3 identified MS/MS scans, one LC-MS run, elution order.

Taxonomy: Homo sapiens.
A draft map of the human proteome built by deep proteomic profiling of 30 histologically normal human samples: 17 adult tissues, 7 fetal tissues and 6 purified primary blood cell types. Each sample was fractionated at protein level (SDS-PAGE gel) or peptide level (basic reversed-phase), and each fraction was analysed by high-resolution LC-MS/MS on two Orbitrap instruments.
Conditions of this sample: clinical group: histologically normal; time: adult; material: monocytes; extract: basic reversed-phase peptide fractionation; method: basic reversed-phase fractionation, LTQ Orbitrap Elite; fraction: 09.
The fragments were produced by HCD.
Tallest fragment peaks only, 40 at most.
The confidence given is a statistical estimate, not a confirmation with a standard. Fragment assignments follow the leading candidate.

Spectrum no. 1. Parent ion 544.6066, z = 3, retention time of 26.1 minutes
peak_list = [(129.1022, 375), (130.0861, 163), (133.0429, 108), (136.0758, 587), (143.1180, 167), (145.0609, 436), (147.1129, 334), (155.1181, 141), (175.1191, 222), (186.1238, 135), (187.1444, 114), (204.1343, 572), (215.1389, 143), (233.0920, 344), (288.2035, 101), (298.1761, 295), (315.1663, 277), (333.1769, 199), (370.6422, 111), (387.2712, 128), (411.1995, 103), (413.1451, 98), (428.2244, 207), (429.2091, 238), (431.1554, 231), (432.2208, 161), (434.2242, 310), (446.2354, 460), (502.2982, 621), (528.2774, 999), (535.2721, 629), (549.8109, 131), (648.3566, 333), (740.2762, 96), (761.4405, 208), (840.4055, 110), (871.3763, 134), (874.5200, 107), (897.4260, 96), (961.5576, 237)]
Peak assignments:
129.10 y1-H2O
130.09 y1-NH3
133.04 imm. C(cam)
145.06 b2
147.11 y1
186.12 y2-H2O
187.14 internal IT-CO
204.13 y2
215.14 internal IT
315.17 y3-H2O
333.18 y3
370.64 b8-H2O++
434.22 y4
535.27 y5
549.81 y10++
648.36 y6
740.28 b8-H2O
761.44 y7
871.38 b9
874.52 y8
961.56 y9
Plausible peptides: {"SGSC(+57.02)AAHSLLITTEGK": "99%"}
Bond coverage: 11 of 15; Protein match: Protein RCC2 (RCC2, Q9P258)

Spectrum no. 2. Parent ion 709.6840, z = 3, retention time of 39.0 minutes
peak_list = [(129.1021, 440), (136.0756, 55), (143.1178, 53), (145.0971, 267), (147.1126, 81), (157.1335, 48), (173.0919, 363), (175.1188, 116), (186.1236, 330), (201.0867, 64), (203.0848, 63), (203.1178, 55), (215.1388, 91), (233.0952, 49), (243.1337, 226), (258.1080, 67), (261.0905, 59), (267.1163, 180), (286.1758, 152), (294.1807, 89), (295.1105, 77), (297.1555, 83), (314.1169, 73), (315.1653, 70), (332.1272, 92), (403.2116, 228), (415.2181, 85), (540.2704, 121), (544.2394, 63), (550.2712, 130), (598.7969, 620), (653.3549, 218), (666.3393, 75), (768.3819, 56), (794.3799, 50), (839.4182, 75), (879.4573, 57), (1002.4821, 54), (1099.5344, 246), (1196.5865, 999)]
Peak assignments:
136.08 imm. Y
145.10 a2
173.09 b2
175.12 y1
186.12 internal GK
201.09 internal AE
203.08 internal MA
215.14 internal IE-CO
233.10 internal EM-CO
243.13 internal IE
258.11 internal AEG
261.09 internal EM
286.18 b3
297.16 internal EGK-H2O
314.12 internal EMA-H2O
315.17 internal EGK
332.13 internal EMA
403.21 y3
415.22 b4
540.27 y4
544.24 internal PPYAD
550.27 y9++
598.80 y10++
653.35 y5
768.38 y6
839.42 y7
1002.48 y8
1099.53 y9
1196.59 y10
Plausible peptides: {"TAIEMAEGKPPYADIHPMR": "99%"}
Bond coverage: 12 of 18; Protein match: Serine/threonine-protein kinase 4 (STK4, Q13043)

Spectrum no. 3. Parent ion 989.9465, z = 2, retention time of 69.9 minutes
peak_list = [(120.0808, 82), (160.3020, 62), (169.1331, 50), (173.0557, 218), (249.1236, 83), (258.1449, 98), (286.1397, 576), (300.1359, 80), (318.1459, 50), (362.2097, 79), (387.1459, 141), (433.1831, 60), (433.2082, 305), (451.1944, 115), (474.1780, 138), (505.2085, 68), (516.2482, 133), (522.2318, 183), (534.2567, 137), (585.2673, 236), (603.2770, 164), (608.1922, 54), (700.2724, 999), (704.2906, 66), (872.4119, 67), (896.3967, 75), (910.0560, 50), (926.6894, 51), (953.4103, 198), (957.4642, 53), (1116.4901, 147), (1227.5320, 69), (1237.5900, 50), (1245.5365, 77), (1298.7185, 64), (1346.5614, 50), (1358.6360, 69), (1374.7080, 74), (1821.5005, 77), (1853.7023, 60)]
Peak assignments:
120.08 imm. F
173.06 b1
249.12 internal FT
258.14 a2
286.14 b2
318.15 internal YGP
362.21 internal IFT
387.15 y3
433.21 b3
451.19 internal PESH
474.18 y4
516.25 b4-H2O
522.23 internal PESHA
534.26 b4
603.28 b5-H2O
700.27 y6
896.40 y8
953.41 y9
1116.49 y10
1245.54 y11
Plausible peptides: {"(+43.01)-EIFTSLEYGPVPESHAC(+57.02)": "99%"}
Bond coverage: 11 of 16; Protein match: Aldehyde dehydrogenase family 16 member A1 (ALDH16A1, Q8IZ83)